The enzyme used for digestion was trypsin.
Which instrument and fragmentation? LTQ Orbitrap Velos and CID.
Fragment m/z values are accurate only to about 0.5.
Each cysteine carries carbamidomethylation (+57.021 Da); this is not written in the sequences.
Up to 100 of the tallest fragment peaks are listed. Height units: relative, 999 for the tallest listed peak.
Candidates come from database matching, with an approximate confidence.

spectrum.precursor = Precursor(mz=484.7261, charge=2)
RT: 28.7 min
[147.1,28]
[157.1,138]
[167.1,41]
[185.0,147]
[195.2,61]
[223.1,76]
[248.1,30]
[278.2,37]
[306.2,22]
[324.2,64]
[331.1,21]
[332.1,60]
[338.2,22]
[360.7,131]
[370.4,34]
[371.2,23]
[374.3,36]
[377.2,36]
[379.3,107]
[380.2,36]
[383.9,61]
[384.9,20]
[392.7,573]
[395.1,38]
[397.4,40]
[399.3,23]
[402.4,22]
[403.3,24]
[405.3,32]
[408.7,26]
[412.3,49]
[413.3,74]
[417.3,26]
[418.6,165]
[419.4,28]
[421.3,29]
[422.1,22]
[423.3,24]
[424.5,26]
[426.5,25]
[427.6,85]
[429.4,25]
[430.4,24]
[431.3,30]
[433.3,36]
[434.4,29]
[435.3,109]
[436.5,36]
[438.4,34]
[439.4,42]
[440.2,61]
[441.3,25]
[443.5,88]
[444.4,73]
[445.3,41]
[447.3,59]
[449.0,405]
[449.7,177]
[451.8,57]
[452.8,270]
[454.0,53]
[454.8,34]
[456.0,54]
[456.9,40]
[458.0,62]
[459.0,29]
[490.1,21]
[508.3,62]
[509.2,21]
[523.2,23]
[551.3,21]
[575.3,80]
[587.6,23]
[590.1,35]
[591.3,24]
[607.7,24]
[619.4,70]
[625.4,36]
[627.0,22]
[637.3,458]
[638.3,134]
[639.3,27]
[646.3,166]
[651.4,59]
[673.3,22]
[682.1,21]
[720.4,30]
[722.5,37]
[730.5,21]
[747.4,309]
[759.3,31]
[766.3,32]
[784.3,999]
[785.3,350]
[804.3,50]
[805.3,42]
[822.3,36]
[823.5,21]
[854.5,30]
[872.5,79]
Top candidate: ALM(ox)EETMK - high
Formula: C39H69N9O15S2; Error: +2.3 ppm; Explained intensity: 48%; Precursor neutral mass: 967.438 Da
Matched peaks: 147.1 y(1) | 157.1 a(2) | 167.1 b(2)-H2O | 185.0 b(2) | 278.2 y(2) | 332.1 b(3) | 379.3 y(3) | 380.2 y(3) isotope | 392.7 y(6) 2+ | 449.0 y(7) 2+ | 508.3 y(4) | 509.2 y(4) isotope | 637.3 y(5) | 638.3 y(5) isotope | 673.3 b(6)-H2O | 766.3 y(6)-H2O | 784.3 y(6) | 785.3 y(6) isotope | 804.3 b(7)-H2O | 822.3 b(7) | 823.5 b(7) isotope